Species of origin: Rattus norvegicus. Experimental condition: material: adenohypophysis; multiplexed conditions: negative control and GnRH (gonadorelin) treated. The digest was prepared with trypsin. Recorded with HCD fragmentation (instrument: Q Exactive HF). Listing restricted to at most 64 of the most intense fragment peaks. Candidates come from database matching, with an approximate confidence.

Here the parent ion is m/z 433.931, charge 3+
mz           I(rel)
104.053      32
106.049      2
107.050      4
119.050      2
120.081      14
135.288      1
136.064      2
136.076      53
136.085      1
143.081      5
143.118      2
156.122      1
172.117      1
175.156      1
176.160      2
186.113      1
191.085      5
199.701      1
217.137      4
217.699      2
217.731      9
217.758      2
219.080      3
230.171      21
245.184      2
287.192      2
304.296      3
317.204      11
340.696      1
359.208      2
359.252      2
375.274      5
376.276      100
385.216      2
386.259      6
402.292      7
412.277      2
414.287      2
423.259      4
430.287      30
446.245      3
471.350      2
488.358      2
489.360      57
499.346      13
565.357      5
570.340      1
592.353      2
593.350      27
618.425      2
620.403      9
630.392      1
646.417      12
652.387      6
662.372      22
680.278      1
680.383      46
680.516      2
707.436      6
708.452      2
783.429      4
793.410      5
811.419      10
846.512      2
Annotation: 376.276 = y1 | 489.360 = y2 | 245.184 = y2++ | 620.403 = y3 | 707.436 = y4 | 317.204 = b1 | 430.287 = b2 | 593.350 = b3 | 680.383 = b4 | 811.419 = b5 | 359.252 = y1-NH3 | 471.350 = y2-H2O | 412.277 = b2-H2O | 662.372 = b4-H2O | 793.410 = b5-H2O | 402.292 = a2 | 565.357 = a3 | 652.387 = a4 | 783.429 = a5 | 191.085 = SM-CO internal | 219.080 = SM internal | 104.053 = imm. M | 136.076 = imm. Y | 230.171 = cleaved tag
Sequences that fit:
* [TMT6plex]-SLYSMIK[TMT6plex] | 0.99
Modified residues: a TMT 6/10/11-plex tag on the N-terminus and a TMT 6/10/11-plex tag on K7; Chemical formula: C54[13C]8H104N10[15N]2O15S; Monoisotopic mass: 1298.7674 Da; Intensity explained: 78%; Backbone bonds with an ion: 6 of 6; Stretches of unproven order: none